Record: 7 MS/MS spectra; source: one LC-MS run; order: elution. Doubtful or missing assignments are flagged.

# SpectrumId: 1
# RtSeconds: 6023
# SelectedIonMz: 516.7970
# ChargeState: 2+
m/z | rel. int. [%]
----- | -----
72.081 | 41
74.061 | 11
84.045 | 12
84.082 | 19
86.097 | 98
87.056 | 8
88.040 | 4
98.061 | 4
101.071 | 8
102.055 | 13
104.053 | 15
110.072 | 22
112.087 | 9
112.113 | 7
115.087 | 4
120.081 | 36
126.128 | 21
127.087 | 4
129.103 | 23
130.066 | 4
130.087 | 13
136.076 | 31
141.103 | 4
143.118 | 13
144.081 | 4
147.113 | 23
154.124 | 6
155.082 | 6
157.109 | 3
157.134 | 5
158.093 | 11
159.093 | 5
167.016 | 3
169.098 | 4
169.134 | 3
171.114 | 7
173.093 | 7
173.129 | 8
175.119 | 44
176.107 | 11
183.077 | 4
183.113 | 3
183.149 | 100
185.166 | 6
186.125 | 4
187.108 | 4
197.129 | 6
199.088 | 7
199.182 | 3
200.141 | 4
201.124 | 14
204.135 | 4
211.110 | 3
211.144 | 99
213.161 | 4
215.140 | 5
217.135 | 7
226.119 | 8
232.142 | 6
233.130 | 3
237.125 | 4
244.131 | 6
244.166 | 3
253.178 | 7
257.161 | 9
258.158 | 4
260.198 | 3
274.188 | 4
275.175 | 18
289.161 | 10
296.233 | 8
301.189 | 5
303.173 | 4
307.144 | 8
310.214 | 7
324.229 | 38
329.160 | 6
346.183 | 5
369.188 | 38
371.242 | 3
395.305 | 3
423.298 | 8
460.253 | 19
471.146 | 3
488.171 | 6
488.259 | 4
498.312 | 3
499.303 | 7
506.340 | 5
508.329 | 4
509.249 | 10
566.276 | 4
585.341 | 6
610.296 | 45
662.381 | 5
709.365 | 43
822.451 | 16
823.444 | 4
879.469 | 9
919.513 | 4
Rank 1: LPLAK[+58.0055]YGGR
Estimated probability: 0.45
Annotated peaks: 86.10 = imm. L/I, 112.09 = imm. R-NH3, 136.08 = imm. Y, 157.11 = y1-H2O, 158.09 = y1-NH3, 175.12 = y1, 183.15 = a2, 211.14 = b2, 232.14 = y2, 289.16 = y3, 296.23 = a3, 324.23 = b3, 460.25 = y8^2, 709.37 = y6, 822.45 = y7, 919.51 = y8

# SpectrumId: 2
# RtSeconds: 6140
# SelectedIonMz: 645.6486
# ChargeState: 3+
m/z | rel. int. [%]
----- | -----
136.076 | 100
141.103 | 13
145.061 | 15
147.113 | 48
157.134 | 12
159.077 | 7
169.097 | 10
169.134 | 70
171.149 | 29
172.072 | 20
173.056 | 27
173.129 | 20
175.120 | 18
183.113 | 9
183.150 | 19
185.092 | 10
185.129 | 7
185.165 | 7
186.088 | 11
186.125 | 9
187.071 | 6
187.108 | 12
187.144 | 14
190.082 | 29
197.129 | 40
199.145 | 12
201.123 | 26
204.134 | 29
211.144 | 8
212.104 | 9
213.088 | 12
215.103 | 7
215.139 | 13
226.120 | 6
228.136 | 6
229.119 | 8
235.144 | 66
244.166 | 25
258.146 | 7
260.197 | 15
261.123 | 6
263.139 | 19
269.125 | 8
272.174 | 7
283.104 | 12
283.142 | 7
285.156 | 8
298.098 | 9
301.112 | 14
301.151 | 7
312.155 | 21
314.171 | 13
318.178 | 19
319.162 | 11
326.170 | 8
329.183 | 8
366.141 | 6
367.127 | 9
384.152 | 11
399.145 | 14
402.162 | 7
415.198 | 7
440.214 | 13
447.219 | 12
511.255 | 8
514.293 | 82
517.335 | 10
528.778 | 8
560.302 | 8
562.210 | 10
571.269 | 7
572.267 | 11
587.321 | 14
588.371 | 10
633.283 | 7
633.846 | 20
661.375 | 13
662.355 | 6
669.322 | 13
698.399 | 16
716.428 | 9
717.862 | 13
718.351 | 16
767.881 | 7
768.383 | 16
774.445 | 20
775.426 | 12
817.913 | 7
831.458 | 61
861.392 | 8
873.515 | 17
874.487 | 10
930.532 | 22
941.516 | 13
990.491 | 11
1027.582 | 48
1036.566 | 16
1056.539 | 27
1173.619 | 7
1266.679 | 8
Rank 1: N[+0.9840]GQTVTC[+57.0215]HYVLTLENGK
Estimated probability: 0.95
Stretches of unproven order: N1-G2, T6-C7, L11-T12
Annotated peaks: 136.08 = imm. Y, 145.06 = a2, 147.11 = y1, 173.06 = b2, 186.13 = y2-H2O, 187.11 = y2-NH3, 204.13 = y2, 283.10 = b3-H2O, 301.11 = b3, 301.15 = y3-NH3, 318.18 = y3, 329.18 = internal QTV, 384.15 = b4-H2O, 399.15 = internal TC[+57.0215]H, 402.16 = b4, 447.22 = y4, 560.30 = y5, 562.21 = internal TC[+57.0215]HY, 587.32 = y10^2, 717.86 = y12^2, 774.45 = y7, 817.91 = y14^2, 873.52 = y8, 1036.57 = y9, 1173.62 = y10

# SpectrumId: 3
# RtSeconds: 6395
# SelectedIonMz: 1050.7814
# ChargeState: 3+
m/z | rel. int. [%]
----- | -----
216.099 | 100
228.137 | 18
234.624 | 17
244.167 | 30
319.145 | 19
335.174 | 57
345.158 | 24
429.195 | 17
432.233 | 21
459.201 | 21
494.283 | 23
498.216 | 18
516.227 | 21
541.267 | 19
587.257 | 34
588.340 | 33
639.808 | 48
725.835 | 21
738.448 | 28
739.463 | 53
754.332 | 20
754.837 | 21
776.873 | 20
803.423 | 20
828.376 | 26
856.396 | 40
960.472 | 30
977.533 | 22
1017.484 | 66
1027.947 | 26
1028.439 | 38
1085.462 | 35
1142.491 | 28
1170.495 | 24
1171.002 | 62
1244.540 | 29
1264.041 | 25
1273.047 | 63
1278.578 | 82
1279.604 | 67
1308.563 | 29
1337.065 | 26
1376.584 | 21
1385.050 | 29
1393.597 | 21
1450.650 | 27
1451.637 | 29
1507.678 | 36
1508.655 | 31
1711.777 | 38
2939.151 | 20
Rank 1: TGGFGGGAGFGNN[+0.9840]GGNDGFGGDGGFGGGEERGPMK at M+1
Estimated probability: 0.80
Next best: TGGFGGGAGFGNNGGN[+0.9840]DGFGGDGGFGGGEERGPMK at M+1, 0.10
Species: Caenorhabditis elegans
Annotated peaks under the best match: 216.10 = b3, 319.15 = internal FGN, 345.16 = b4-H2O, 432.23 = y4, 459.20 = b6-H2O, 516.23 = b7-H2O, 587.26 = b8-H2O, 588.34 = y5, 639.81 = y13^2, 725.84 = y15^2, 754.33 = y16^2, 754.84 = y16^2 isotope, 856.40 = y18^2, 960.47 = y9, 1017.48 = y10, 1027.95 = y22^2, 1085.46 = y23^2, 1142.49 = y24^2, 1171.00 = y25^2, 1244.54 = y26^2, 1264.04 = y27-H2O^2, 1273.05 = y27^2, 1278.58 = y13, 1308.56 = y28^2, 1337.07 = y29^2, 1376.58 = y14-NH3, 1393.60 = y14, 1450.65 = y15, 1507.68 = y16, 1711.78 = y18

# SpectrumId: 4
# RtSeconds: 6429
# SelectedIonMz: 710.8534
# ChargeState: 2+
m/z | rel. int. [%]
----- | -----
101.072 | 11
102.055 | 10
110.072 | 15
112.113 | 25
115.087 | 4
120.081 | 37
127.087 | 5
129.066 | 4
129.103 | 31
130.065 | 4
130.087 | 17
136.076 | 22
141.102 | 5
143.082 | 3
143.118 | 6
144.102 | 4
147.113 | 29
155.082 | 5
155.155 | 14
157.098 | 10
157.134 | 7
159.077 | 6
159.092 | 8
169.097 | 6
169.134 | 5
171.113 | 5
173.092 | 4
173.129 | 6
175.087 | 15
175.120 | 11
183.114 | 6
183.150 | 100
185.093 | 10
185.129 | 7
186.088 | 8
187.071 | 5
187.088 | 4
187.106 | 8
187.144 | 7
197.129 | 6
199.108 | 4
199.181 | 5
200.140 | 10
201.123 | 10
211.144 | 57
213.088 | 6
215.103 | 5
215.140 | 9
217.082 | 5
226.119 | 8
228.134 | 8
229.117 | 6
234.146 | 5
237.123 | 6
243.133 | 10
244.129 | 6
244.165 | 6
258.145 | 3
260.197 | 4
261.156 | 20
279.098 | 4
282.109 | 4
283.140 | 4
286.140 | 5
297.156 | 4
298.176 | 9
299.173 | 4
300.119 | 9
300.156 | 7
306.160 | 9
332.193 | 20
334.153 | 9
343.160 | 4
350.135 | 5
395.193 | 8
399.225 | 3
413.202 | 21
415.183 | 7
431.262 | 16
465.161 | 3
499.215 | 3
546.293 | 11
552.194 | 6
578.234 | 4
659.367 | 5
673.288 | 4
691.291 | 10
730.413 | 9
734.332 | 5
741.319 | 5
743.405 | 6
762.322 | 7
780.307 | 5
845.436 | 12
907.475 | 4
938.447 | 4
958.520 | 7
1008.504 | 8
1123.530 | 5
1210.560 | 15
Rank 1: [+26.0157]-LASDYDALDVANK
Estimated probability: 0.85
Species: Caenorhabditis elegans | Stretches of unproven order: L1-A2
Annotated peaks: 112.11 = a1, 129.10 = y1-H2O, 130.09 = y1-NH3, 136.08 = imm. Y, 143.12 = internal VA-CO, 147.11 = y1, 157.13 = internal AL-CO, 159.08 = internal AS, 171.11 = internal VA, 183.15 = a2, 185.13 = internal AL, 186.09 = internal AN, 187.07 = internal DA, 187.11 = internal DV-CO, 201.12 = internal LD-CO, 211.14 = b2, 215.10 = internal DV, 229.12 = internal LD, 244.13 = y2-NH3, 261.16 = y2, 279.10 = internal DY, 286.14 = internal DVA, 298.18 = b3, 300.16 = internal DAL, 332.19 = y3, 350.14 = internal YDA, 395.19 = b4-H2O, 399.23 = internal ALDV, 413.20 = b4, 415.18 = internal DALD, 431.26 = y4, 465.16 = internal DYDA, 546.29 = y5, 659.37 = y6, 673.29 = b6-H2O, 691.29 = b6, 730.41 = y7, 734.33 = a7, 762.32 = b7, 845.44 = y8, 1008.50 = y9, 1123.53 = y10, 1210.56 = y11

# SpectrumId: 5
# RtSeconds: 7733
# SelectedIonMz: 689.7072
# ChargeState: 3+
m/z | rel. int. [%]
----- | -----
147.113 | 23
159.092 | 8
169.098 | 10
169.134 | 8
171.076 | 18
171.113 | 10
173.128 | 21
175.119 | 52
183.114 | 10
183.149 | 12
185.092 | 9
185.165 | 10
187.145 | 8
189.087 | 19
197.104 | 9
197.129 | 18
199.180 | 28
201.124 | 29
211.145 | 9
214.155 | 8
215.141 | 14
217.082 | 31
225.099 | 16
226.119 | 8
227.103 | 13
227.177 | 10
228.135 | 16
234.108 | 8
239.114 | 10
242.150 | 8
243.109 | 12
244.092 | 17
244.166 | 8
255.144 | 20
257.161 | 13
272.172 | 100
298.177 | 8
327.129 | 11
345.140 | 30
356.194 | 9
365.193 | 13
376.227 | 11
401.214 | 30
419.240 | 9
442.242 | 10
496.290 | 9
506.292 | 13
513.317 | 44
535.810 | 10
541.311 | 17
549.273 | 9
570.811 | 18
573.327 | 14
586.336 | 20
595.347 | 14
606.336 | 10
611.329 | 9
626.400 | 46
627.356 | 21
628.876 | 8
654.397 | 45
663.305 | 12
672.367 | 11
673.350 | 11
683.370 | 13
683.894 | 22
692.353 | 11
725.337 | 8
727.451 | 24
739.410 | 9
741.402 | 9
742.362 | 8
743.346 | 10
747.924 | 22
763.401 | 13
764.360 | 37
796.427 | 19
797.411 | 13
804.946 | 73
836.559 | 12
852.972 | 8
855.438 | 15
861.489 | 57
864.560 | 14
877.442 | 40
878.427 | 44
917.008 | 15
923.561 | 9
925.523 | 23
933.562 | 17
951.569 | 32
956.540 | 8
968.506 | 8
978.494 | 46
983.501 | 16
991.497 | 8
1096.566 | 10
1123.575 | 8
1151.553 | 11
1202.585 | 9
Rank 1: TDQLNQLIERNDLPGALR at M+1
Estimated probability: 0.99
Species: Caenorhabditis elegans | Stretches of unproven order: T1-D2, R10-D12, P14-L17
Annotated peaks: 175.12 = y1, 189.09 = a2, 217.08 = b2, 226.12 = internal PGA, 242.15 = internal GAL, 257.16 = y5^2, 327.13 = b3-H2O, 345.14 = b3, 356.19 = internal QLN, 496.29 = y5-NH3, 506.29 = y9^2, 513.32 = y5, 570.81 = y10^2, 626.40 = y6, 627.36 = y11^2, 683.37 = precursor-H2O^3, 683.89 = y12^2, 739.41 = y13-NH3^2, 747.92 = y13^2, 796.43 = y14-NH3^2, 804.95 = y14^2, 852.97 = y15-NH3^2, 861.49 = y15^2, 917.01 = y16-NH3^2, 925.52 = y16^2

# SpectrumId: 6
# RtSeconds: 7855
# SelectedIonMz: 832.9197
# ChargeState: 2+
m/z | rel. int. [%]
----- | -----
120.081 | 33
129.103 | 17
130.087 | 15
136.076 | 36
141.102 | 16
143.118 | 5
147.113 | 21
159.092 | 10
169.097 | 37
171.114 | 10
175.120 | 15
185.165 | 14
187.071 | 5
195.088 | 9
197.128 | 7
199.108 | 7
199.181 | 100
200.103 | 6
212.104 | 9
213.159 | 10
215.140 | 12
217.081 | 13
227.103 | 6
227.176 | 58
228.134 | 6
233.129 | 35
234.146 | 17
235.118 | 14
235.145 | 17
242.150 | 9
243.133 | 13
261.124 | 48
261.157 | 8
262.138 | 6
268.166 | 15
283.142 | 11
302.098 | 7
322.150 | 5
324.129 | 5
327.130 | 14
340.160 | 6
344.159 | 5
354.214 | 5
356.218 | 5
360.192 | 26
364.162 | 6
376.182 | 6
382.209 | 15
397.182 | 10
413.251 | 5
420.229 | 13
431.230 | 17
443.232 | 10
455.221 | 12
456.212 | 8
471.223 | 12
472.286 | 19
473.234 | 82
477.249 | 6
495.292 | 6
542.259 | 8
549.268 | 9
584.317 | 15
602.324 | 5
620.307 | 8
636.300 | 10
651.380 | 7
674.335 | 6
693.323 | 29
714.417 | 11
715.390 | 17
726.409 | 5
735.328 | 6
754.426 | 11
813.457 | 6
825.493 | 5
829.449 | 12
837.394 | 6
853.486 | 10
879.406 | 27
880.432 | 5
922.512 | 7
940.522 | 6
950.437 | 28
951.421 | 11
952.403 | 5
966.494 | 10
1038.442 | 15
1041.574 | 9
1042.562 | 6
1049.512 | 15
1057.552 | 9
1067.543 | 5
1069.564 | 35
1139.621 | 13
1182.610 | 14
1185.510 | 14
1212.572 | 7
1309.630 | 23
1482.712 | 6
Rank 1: IIEPYVAWGYPNN[+0.9840]K
Estimated probability: 0.70
Next best: IIEPYVAWGYPN[+0.9840]NK, 0.30
The site of the modification is ambiguous.
Species: Caenorhabditis elegans
Annotated peaks under the best match: 129.10 = y1-H2O, 130.09 = y1-NH3, 136.08 = imm. Y, 147.11 = y1, 159.09 = imm. W, 199.18 = a2, 227.18 = b2, 262.14 = y2, 327.13 = internal PNN[+0.9840], 356.22 = b3, 360.19 = internal PYV, 376.18 = y3, 431.23 = internal PYVA, 456.21 = y4-NH3, 473.23 = y4, 636.30 = y5, 674.34 = internal PYVAWG, 693.32 = y6, 715.39 = b6, 879.41 = y7, 950.44 = y8, 1049.51 = y9, 1212.57 = y10, 1309.63 = y11

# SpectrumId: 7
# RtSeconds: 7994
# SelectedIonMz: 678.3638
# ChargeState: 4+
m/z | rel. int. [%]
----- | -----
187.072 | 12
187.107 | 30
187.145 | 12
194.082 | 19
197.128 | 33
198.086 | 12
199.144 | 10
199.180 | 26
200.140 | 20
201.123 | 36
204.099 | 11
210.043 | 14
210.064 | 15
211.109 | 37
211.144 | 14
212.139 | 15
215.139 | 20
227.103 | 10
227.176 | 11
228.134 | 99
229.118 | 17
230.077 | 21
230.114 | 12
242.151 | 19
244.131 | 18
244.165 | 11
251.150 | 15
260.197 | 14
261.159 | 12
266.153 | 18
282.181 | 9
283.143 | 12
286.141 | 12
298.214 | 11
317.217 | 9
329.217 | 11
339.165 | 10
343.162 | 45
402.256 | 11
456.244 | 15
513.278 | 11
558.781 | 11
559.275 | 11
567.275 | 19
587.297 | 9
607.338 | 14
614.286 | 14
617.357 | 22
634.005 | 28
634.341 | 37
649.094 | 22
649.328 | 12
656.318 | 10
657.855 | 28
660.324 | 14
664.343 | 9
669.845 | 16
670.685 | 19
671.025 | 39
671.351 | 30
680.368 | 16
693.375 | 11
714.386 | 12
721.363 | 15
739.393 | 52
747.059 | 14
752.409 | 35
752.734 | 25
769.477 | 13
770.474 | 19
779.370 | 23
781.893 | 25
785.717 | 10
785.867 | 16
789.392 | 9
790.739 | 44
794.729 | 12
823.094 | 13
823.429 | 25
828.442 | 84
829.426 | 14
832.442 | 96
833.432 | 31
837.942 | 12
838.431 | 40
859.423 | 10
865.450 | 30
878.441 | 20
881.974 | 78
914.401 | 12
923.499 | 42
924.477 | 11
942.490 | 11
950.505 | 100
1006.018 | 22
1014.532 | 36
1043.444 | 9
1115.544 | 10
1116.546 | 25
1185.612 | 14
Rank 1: VQLDNLQHVK[+58.0055]YTLAQQLEEARR
Estimated probability: 0.75
Annotated peaks: 200.14 = a2, 211.11 = b2-NH3, 228.13 = b2, 266.15 = y4^2, 343.16 = internal LDN, 402.26 = y3, 456.24 = b4, 607.34 = y10^2, 634.01 = y15^3, 634.34 = y15^3 isotope, 657.86 = y11^2, 714.39 = y17^3, 739.39 = y12^2, 752.41 = y18^3, 790.74 = y19^3, 823.43 = y13-H2O^2, 828.44 = y20^3, 832.44 = y13^2, 881.97 = y14^2, 950.51 = y15^2, 1006.02 = y16-NH3^2, 1014.53 = y16^2, 1185.61 = y19^2

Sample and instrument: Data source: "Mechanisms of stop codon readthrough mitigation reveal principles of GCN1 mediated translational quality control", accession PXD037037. The study covers Caenorhabditis elegans and Homo sapiens. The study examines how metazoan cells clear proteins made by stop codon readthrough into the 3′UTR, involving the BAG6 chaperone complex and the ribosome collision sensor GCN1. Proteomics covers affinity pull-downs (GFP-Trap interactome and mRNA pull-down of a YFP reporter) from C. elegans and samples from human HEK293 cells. Cleaved with trypsin. The mass spectrometer used was Q Exactive HF, with HCD as the fragmentation method.